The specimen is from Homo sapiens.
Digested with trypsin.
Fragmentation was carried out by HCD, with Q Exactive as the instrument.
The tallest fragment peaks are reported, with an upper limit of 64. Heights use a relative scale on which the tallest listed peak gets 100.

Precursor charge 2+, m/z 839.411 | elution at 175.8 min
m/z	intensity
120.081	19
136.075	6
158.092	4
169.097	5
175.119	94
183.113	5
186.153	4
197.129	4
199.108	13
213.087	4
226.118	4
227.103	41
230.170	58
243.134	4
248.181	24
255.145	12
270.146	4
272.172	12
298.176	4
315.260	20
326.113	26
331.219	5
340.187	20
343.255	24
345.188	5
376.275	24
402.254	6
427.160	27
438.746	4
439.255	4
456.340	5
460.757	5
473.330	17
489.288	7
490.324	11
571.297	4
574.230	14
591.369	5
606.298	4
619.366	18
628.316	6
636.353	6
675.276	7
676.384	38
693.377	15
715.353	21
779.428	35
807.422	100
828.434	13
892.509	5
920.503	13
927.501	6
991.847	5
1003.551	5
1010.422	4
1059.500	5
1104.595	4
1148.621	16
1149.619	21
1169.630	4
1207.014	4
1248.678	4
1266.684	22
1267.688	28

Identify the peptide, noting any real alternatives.
(+229.16)-IFEGMPVTFTC(+47.98)R (confidence 90%)

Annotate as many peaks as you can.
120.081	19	F immonium
136.075	6	n/a
158.092	4	y1-NH3+
169.097	5	n/a
175.119	94	y1+
183.113	5	n/a
186.153	4	n/a
197.129	4	int(PV)
199.108	13	n/a
213.087	4	n/a
226.118	4	n/a
227.103	41	n/a
230.170	58	cleaved tag
243.134	4	n/a
248.181	24	n/a
255.145	12	n/a
270.146	4	n/a
272.172	12	n/a
298.176	4	int(PVT)
315.260	20	a1+
326.113	26	y2+
331.219	5	n/a
340.187	20	n/a
343.255	24	b1+
345.188	5	n/a
376.275	24	n/a
402.254	6	n/a
427.160	27	y3+
438.746	4	n/a
439.255	4	n/a
456.340	5	n/a
460.757	5	n/a
473.330	17	n/a
489.288	7	n/a
490.324	11	b2+
571.297	4	n/a
574.230	14	y4+
591.369	5	a3+
606.298	4	n/a
619.366	18	b3+
628.316	6	n/a
636.353	6	n/a
675.276	7	y5+
676.384	38	b4+
693.377	15	n/a
715.353	21	n/a
779.428	35	a5+
807.422	100	b5+
828.434	13	n/a
892.509	5	n/a
920.503	13	n/a
927.501	6	n/a
991.847	5	n/a
1003.551	5	b7+
1010.422	4	n/a
1059.500	5	n/a
1104.595	4	b8+
1148.621	16	n/a
1149.619	21	n/a
1169.630	4	n/a
1207.014	4	n/a
1248.678	4	n/a
1266.684	22	n/a
1267.688	28	n/a